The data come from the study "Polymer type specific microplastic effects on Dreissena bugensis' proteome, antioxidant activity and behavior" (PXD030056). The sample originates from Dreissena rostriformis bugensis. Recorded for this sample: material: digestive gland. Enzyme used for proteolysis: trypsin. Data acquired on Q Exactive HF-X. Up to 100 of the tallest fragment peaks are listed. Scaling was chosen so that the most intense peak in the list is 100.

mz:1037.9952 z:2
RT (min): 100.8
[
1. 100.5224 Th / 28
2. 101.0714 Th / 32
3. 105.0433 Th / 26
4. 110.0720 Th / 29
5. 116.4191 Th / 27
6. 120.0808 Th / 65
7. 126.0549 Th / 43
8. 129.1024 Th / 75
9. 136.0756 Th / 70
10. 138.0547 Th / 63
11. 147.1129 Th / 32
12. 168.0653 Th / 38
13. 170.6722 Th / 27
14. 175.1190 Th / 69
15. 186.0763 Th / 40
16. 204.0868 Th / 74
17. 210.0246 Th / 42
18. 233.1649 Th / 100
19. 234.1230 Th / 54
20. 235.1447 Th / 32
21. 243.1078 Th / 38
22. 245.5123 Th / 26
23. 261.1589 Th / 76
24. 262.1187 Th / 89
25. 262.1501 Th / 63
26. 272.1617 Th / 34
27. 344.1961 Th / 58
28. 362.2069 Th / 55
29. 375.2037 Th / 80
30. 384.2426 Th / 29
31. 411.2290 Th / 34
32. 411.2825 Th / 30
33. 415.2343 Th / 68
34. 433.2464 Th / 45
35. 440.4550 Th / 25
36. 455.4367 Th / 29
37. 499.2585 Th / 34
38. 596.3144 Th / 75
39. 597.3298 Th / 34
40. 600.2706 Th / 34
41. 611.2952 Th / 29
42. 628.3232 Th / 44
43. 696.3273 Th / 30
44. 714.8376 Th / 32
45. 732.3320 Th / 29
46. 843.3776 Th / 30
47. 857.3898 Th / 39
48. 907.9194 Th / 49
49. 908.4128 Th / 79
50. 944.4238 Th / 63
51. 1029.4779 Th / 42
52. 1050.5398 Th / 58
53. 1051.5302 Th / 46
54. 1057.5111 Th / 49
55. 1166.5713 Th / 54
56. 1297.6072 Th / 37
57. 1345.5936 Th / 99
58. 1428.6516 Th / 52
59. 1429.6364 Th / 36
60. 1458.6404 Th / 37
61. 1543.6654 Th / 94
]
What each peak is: immonium Q (101.0714) | immonium H (110.0720) | immonium F (120.0808) | y1-H2O (129.1024) | y1 (147.1129) | a2 (234.1230) | b2 (262.1187) | y3-H2O (344.1961) | y3 (362.2069) | b3 (375.2037) | y4 (499.2585) | y5 (596.3144) | b5-NH3 (600.2706) | y7 (843.3776) | b14^2 (857.3898) | y8 (944.4238) | parent-NH3^2 (1029.4779) | y9 (1057.5111) | y11 (1345.5936)
Top candidate: NFLNQIC[Carbamidomethyl]QLTC[Carbamidomethyl]SPHQSK (99%)
Formula: C87H139N27O28S2
Precursor mass error: +1.6 ppm
Matched intensity: 35%
Cleavages seen: 10 of 16
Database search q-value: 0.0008
Source protein: SSD domain-containing protein (DPMN_069915, A0A9D4BX38)
Order not shown by the fragments: N1-F2, N4-I6, C7-Q8, C11-S12, Q15-S16